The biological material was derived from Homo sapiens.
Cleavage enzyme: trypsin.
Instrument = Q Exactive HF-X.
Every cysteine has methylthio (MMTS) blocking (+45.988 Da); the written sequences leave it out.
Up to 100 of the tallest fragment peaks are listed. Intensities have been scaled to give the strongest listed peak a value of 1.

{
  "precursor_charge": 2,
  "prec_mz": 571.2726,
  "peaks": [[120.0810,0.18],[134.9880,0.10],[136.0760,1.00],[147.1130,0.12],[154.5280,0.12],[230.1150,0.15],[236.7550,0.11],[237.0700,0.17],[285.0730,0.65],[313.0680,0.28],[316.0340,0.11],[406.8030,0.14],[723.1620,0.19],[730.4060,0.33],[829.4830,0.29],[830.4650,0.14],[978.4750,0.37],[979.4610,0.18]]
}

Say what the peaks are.
136.0760 immonium Y, 147.1130 y1, 285.0730 a2, 313.0680 b2, 730.4060 y6, 829.4830 y7, 978.4750 y8

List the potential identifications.
1. YCVDQNLLK [secure]

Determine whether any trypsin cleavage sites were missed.
No.

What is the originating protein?
Thimet oligopeptidase (THOP1, P52888), residues 349 to 357.

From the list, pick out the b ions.
b2.